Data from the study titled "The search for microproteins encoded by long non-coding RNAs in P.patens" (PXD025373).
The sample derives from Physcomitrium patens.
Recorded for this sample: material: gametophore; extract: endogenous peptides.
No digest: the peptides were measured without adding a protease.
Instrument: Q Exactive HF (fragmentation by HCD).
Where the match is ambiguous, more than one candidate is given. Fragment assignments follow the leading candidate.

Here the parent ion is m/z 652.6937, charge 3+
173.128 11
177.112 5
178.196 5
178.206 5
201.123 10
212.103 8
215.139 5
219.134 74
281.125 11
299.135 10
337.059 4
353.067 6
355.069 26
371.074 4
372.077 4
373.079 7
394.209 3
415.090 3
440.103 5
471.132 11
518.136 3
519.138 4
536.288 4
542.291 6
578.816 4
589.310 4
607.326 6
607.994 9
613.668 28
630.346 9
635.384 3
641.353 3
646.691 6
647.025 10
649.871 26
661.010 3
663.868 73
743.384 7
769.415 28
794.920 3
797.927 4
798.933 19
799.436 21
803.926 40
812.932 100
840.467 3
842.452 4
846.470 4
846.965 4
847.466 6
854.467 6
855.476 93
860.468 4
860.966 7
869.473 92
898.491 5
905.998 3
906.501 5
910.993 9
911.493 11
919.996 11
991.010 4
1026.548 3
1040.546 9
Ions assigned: 219.134 (y2+ +TV) | 630.346 (y6+) | 589.310 (b5+) | 743.384 (b7+ +PG) | 842.452 (b8+ +V) | 578.816 (b11++ +TGR) | 607.326 (b12++ +G) | 663.868 (b13++ +I) | 769.415 (b15++ +PN) | 812.932 (b16++ +S) | 869.473 (b17++ +I) | 919.996 (b18++ +T) | 201.123 (y2-H2O+) | 803.926 (b16-H2O++) | 860.468 (b17-H2O++) | 860.966 (b17-NH3++) | 910.993 (b18-H2O++) | 911.493 (b18-NH3++) | 646.691 (precursor-H2O+++) | 212.103 (PN internal) | 215.139 (IT internal) | 281.125 (PNS-H2O internal) | 299.135 (PNS internal) | 647.025 (precursor-H2O+++ isotope)
Peptide call: RPFSTPGVTGRGIPNSITV
Assignment confidence: 0.99
Mods: none; Elemental formula: C86H142N26O26; Theoretical neutral mass: 1955.0589 Da; Precursor error: +0.2 ppm; Explained intensity: 59%; Backbone bonds with an ion: 10 of 18; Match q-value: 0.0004; From protein: Lipoxygenase (LOC112292633, A9U1H4); Protein positions: 904-922; Organism: Physcomitrium patens; Observed mass: 1955.059 Da